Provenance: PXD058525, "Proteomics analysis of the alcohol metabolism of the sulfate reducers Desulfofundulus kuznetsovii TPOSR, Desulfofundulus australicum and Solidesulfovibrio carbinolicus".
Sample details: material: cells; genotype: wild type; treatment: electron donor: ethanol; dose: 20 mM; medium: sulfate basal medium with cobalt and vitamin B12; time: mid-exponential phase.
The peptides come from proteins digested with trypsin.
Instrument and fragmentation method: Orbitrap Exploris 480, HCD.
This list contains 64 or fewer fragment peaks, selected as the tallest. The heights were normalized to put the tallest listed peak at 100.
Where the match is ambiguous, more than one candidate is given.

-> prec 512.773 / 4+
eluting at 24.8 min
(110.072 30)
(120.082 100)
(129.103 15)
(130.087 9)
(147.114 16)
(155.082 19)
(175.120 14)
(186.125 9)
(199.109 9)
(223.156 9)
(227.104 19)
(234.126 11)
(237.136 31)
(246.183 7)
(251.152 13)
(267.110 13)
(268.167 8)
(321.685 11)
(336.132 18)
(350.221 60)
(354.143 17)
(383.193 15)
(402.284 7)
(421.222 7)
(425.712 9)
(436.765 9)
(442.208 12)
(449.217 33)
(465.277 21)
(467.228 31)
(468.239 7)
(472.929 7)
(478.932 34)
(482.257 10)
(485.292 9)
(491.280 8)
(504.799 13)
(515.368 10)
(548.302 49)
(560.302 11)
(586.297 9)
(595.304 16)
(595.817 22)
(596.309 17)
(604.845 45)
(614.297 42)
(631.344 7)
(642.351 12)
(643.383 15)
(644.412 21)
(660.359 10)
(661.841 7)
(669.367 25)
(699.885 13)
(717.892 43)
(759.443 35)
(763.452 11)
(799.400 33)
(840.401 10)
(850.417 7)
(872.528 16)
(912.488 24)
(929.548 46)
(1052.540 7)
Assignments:
- y1 +K, 147.114
- y2 +V, 246.183
- y8++, 491.280
- y9++ +N, 548.302
- y10++ +I, 604.845
- y11++ +E, 669.367
- y12++ +P, 717.892
- y12+++, 478.932
- b2 +EH, 267.110
- b3 +S, 354.143
- b4 +I, 467.228
- b5 +F, 614.297
- b7 +PE, 840.401
- y1-H2O, 129.103
- y1-NH3, 130.087
- y11-H2O++, 660.359
- b3-H2O, 336.132
- b4-H2O, 449.217
- b8-H2O++, 468.239
- a5, 586.297
- int PE-CO, 199.109
- int PE, 227.104
- int HV, 237.136
- imm(H), 110.072
- imm(F), 120.082
Assignment: EHSIFPEINVDRVEHVK
Chance of being right: 99%
Lower-ranked matches: none found
Modified residues: none
Formula: C91H142N26O28
Monoisotopic mass: 2047.0487 Da
Share of listed intensity explained: 51%
Precursor neutral mass: 2047.063 Da
Residues whose order the peaks leave open: E1-H2, V10-H15